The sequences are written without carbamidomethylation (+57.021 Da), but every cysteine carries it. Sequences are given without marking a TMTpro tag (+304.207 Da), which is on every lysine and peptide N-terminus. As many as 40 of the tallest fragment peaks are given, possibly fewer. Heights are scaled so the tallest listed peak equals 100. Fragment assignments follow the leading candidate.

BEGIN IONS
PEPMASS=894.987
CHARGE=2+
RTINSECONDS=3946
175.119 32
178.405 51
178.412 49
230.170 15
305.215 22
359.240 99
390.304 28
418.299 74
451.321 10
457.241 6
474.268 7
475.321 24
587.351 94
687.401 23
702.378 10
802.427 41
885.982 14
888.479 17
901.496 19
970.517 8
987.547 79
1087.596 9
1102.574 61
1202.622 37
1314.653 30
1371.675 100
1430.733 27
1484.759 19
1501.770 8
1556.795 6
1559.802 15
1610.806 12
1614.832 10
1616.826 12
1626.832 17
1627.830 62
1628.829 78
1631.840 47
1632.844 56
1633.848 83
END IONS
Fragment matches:
* 175.119 = y1
* 359.240 = y3
* 474.268 = y4
* 587.351 = y5
* 702.378 = y6
* 888.479 = y8
* 987.547 = y9
* 1102.574 = y10
* 1314.653 = y12
* 1371.675 = y13
* 418.299 = b1
* 475.321 = b2
* 687.401 = b4
* 802.427 = b5
* 901.496 = b6
* 1087.596 = b8
* 1202.622 = b9
* 1430.733 = b11
* 1501.770 = b12
* 457.241 = y4-NH3
* 970.517 = b7-H2O
* 390.304 = a1
* 885.982 = parent-H2O²⁺
* 305.215 = whole tag
Ranking:
1. LGPDDVSVDIDAIR [99%]
PTMs: only the fixed ones
Theoretical neutral mass: 1787.9590 Da
Source protein: Ubiquitin-protein ligase E3A (UBE3A, Q05086)
Residues: 227-240
Order taken from the database: P3-D4, S7-V8

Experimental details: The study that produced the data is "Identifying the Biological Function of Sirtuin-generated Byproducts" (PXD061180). Organism: Homo sapiens. Experimental condition: strain: HCT116; material: cell lysate; extract: soluble fraction after 48-58 °C heat gradient; multiplexed treatments: water control, O-acetyl-ADP-ribose, ADP-ribose, nicotinamide, NAD, AMP (1 mM each). Digestion of the proteins employed trypsin. MS instrument: Orbitrap Fusion Lumos | fragmentation: HCD.